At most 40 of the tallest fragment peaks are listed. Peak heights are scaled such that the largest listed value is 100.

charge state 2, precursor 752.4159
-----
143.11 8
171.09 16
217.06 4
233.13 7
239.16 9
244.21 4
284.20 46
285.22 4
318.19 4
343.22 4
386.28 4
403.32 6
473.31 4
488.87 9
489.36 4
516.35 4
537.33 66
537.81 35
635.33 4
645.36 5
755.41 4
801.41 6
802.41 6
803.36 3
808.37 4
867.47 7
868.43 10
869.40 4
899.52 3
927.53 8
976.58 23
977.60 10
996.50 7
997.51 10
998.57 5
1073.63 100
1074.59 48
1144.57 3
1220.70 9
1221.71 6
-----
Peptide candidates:
- GILFPPAYEAQGIK (near certain)
Molecular formula: C72H110N16O19
Precursor error: +2.6 ppm
Matched intensity: 68%
Bond coverage: 7 of 13
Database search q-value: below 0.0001
Protein's organism: Nitrosopumilus maritimus
Neutral mass: 1502.817 Da
Peak assignments: 516.35 y5; 645.36 y6; 808.37 y7; 976.58 y9; 488.87 y9 2+; 1073.63 y10; 537.33 y10 2+; 1220.70 y11; 171.09 b2; 284.20 b3; 143.11 a2; 403.32 a4; 977.60 y9 M+1; 1074.59 y10 M+1; 1221.71 y11 M+1

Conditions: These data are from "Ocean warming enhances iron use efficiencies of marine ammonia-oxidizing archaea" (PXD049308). Organism of origin: Nitrosopumilus maritimus SCM1. Experimental condition: strain: SCM1; material: whole cells; medium: trace metal clean medium with 1 mM ammonia. Digestion protease: trypsin. Which instrument? Orbitrap Fusion. Fragment m/z values are accurate only to about 0.5.